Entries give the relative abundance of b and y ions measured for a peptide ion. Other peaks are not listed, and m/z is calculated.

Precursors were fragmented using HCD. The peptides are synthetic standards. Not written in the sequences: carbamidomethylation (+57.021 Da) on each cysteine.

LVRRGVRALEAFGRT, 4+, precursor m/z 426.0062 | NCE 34
120.066 = 29 <y1>
213.160 = 4 <b2>
240.632 = 15 <y4^2>
263.185 = 14 <b4^2>
276.167 = 3 <y2>
279.856 = 23 <b7^3>
291.695 = 4 <b5^2>
303.535 = 7 <b8^3>
333.188 = 100 <y3>
341.230 = 8 <b6^2>
384.244 = 58 <b10^3>
407.923 = 23 <b11^3>
419.280 = 3 <b7^2>
444.921 = 7 <y12^3>
454.799 = 3 <b8^2>
456.946 = 14 <b12^3>
475.953 = 25 <b13^3>
480.257 = 99 <y4>
496.955 = 7 <y13^3>
511.341 = 5 <b9^2>
529.978 = 4 <y14^3>
551.294 = 69 <y5>
560.317 = 3 <y10^2>
575.862 = 15 <b10^2>
611.381 = 18 <b11^2>
680.336 = 16 <y6>
684.915 = 3 <b12^2>
713.425 = 4 <b13^2>
793.420 = 4 <y7>
864.457 = 3 <y8>

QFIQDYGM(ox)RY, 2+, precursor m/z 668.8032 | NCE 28
182.081 = 3 <y1>
276.134 = 43 <b2>
338.182 = 10 <y2>
389.218 = 33 <b3>
474.698 = 11 <y7^2>
485.218 = 5 <y3>
531.240 = 11 <y8^2>
542.239 = 46 <y4>
578.266 = 10 <b9^2>
632.304 = 4 <b5>
705.302 = 59 <y5>
820.329 = 86 <y6>
948.388 = 100 <y7>
1061.472 = 71 <y8>
1208.541 = 10 <y9>

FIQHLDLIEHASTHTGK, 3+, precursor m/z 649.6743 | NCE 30
147.113 = 47 <y1>
204.134 = 28 <y2>
261.160 = 39 <b2>
305.182 = 40 <y3>
389.218 = 11 <b3>
419.712 = 25 <y8^2>
484.233 = 7 <y9^2>
540.775 = 9 <y10^2>
543.289 = 5 <y5>
597.317 = 11 <y11^2>
623.833 = 25 <b10^2>
630.321 = 42 <y6>
654.831 = 25 <y12^2>
659.351 = 7 <b11^2>
701.358 = 63 <y7>
711.373 = 44 <y13^2>
754.388 = 28 <b6>
779.902 = 100 <y14^2>
838.417 = 46 <y8>
843.932 = 40 <y15^2>
867.472 = 35 <b7>
900.955 = 19 <b16^2>
967.459 = 30 <y9>
980.556 = 28 <b8>
1080.543 = 9 <y10>
1109.599 = 42 <b9>
1308.654 = 9 <y12>